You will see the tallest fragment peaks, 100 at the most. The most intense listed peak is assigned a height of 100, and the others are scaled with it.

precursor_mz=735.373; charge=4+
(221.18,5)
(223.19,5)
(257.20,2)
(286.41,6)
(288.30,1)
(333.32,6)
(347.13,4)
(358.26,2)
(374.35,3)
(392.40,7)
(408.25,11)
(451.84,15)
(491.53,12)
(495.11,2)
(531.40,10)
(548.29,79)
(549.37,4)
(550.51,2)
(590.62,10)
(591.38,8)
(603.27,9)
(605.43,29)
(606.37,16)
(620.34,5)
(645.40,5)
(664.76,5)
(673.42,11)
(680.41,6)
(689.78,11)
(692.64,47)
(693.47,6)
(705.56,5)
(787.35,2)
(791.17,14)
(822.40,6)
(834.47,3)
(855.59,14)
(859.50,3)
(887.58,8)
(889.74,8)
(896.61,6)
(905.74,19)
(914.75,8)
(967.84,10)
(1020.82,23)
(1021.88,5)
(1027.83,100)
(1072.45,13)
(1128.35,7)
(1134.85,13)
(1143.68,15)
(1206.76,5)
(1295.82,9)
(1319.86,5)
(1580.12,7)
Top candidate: (+304.21)-SVVDSLDIESM(+15.99)TIEDEYSGPK(+304.21), near certain, 99%
Intensity explained: 46%
Bonds covered: 10 of 20
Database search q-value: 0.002
Neutral mass: 2937.463 Da
Residues the ladder does not order: S5-L6, I8-E16, P20-K21
Matched peaks:
548.29: y2
692.64: y4
605.43: y3
1020.82: b7
905.74: b6
855.59: y5
491.53: b2
967.84: y6-NH3
590.62: b3
531.40: y2-NH3
887.58: b6-H2O
1580.12: b12-H2O
392.40: b1
693.47: y4 13C
1021.88: b7 13C
705.56: b4
549.37: y2 13C
347.13: y4++

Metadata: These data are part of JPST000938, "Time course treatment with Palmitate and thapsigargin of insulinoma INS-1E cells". Derived from Rattus rattus. The sample: material: INS-1E insulinoma cells; strain: INS-1E. Proteolysis: trypsin. Fragment spectra were generated by CID and measured on LTQ Orbitrap Velos. Fragment m/z values are accurate only to about 0.5.